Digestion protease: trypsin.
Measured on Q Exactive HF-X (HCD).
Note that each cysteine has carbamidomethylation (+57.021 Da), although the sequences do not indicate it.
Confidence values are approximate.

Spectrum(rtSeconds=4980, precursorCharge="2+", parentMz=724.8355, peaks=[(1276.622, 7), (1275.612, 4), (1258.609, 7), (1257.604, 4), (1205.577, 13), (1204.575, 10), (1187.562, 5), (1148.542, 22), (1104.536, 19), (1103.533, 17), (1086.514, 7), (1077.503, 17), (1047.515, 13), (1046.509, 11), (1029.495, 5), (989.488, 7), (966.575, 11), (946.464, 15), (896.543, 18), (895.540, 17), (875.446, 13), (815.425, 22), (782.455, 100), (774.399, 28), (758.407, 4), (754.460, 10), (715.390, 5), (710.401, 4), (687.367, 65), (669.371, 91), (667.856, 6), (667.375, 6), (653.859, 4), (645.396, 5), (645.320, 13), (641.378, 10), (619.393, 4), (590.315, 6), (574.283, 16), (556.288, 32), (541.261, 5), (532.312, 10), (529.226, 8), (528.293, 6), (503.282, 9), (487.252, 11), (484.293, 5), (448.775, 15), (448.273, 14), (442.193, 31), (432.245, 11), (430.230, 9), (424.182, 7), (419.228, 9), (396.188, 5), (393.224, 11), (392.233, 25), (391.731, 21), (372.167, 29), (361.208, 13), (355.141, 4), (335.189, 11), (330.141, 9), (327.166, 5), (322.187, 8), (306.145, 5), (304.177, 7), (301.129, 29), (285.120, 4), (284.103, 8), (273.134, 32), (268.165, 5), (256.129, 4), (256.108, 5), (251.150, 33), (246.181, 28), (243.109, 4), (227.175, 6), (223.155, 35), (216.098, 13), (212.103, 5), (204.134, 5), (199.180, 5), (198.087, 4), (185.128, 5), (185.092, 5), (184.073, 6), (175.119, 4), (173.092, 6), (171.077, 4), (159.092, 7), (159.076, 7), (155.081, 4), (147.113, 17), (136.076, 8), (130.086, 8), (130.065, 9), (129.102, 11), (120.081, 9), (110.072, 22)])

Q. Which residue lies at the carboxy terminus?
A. The residue is lysine (K).

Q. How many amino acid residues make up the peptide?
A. The peptide is 14 residues long.

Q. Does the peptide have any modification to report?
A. No, nothing to report.

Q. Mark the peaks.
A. 129.102 is y1-H2O; 130.086 is y1-NH3; 147.113 is y1; 159.092 is imm W; 204.134 is y2; 273.134 is a2; 284.103 is b2-NH3; 301.129 is b2; 355.141 is b3-NH3; 372.167 is b3; 430.230 is y4; 487.252 is y5; 574.283 is y6; 645.320 is y7; 758.407 is y8; 815.425 is y9; 946.464 is y10; 1077.503 is y11; 1148.542 is y12

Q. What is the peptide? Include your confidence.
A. NWAMMGLASGPEGK
Estimated confidence: 99%
Further peaks fit a co-eluting peptide: HIAAYLLLATGGNTSPSAADVK (3+), giving 246.181 is y2; 251.150 is b2; 322.187 is b3; 361.208 is y3; 393.224 is b4; 432.245 is y4; 503.282 is y5; 556.288 is b5; 590.315 is y6; 669.371 is b6; 687.367 is y7; 774.399 is y8; 782.455 is b7; 875.446 is y9; 895.540 is b8; 966.575 is b9; 989.488 is y10; 1046.509 is y11; 1103.533 is y12; 1204.575 is y13; 1275.612 is y14